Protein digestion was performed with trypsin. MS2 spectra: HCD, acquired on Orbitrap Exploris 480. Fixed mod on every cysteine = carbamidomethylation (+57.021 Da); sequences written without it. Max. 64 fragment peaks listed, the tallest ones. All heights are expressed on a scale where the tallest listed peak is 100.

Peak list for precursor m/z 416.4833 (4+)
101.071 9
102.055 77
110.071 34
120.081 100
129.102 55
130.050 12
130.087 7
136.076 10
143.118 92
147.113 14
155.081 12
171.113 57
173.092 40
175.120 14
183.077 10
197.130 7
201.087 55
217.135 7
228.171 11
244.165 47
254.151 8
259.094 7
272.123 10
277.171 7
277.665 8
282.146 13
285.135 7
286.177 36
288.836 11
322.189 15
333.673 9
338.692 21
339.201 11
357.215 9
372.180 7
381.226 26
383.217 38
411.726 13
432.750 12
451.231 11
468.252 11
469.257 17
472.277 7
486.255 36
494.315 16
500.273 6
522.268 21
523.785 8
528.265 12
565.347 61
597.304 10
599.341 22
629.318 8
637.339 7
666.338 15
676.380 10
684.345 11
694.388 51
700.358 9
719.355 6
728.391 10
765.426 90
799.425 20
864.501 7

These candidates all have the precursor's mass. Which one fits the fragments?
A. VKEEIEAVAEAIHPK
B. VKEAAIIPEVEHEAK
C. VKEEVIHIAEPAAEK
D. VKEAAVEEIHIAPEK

The peptide is VKEEIEAVAEAIHPK (A). Matched b and y ions stand at 17 for A, 3 for B, 5 for C and 4 for D.

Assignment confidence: very high, 99%
Annotated peaks: E immonium = 102.055; H immonium = 110.071; y1-H2O+ = 129.102; y1-NH3+ = 130.087; AV-CO internal = 143.118; y1+ = 147.113; AV internal = 171.113; EA-CO internal = 173.092; EA-H2O internal = 183.077; EA internal = 201.087; b2+ = 228.171; y2+ = 244.165; EE internal = 259.094; AEA internal = 272.123; y8+++ = 288.836; AIH internal = 322.189; y6-H2O++ = 338.692; b3-H2O+ = 339.201; b3+ = 357.215; EEI internal = 372.180; y3+ = 381.226; y7++ = 383.217; y8++ = 432.750; EAIH internal = 451.231; b4-H2O+ = 468.252; b4+ = 486.255; y4+ = 494.315; KEEI internal = 500.273; y10-H2O++ = 523.785; y5+ = 565.347; b5+ = 599.341; y6-H2O+ = 676.380; y6+ = 694.388; b6+ = 728.391; y7+ = 765.426; b7+ = 799.425; y8+ = 864.501